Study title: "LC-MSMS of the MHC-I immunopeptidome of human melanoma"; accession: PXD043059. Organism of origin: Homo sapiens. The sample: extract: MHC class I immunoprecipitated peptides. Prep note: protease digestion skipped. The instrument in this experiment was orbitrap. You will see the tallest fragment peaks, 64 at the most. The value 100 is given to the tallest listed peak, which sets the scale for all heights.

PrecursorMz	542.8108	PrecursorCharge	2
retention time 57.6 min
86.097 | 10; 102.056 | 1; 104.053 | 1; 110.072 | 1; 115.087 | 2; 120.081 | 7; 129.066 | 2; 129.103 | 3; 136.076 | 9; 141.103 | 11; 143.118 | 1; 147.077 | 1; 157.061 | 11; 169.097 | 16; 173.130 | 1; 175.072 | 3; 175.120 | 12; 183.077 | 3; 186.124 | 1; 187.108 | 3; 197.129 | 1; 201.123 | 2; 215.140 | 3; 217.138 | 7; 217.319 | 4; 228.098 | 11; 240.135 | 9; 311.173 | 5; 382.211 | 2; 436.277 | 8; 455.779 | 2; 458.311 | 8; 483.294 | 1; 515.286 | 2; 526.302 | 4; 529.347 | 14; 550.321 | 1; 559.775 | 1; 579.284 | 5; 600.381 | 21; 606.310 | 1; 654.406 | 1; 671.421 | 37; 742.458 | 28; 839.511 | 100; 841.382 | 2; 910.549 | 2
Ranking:
* SSAPAAAAGLLR (prob. 99%)
Mods: none; Mass error: +3.1 ppm; Precursor neutral mass: 1083.607 Da
Ions assigned:
86.097 | 10 [imm. L/I]; 102.056 | 1 [unknown]; 104.053 | 1 [unknown]; 110.072 | 1 [unknown]; 115.087 | 2 [unknown]; 120.081 | 7 [unknown]; 129.066 | 2 [AG internal]; 129.103 | 3 [unknown]; 136.076 | 9 [unknown]; 141.103 | 11 [AP-CO internal]; 143.118 | 1 [unknown]; 147.077 | 1 [a2]; 157.061 | 11 [b2-H2O]; 169.097 | 16 [AP internal]; 173.130 | 1 [unknown]; 175.072 | 3 [b2]; 175.120 | 12 [y1]; 183.077 | 3 [unknown]; 186.124 | 1 [unknown]; 187.108 | 3 [unknown]; 197.129 | 1 [unknown]; 201.123 | 2 [unknown]; 215.140 | 3 [unknown]; 217.138 | 7 [unknown]; 217.319 | 4 [unknown]; 228.098 | 11 [b3-H2O]; 240.135 | 9 [APA internal]; 311.173 | 5 [APAA internal]; 382.211 | 2 [PAAAA internal]; 436.277 | 8 [unknown]; 455.779 | 2 [y10++]; 458.311 | 8 [y4]; 483.294 | 1 [unknown]; 515.286 | 2 [unknown]; 526.302 | 4 [unknown]; 529.347 | 14 [y5]; 550.321 | 1 [unknown]; 559.775 | 1 [unknown]; 579.284 | 5 [unknown]; 600.381 | 21 [y6]; 606.310 | 1 [unknown]; 654.406 | 1 [unknown]; 671.421 | 37 [y7]; 742.458 | 28 [y8]; 839.511 | 100 [y9]; 841.382 | 2 [unknown]; 910.549 | 2 [y10]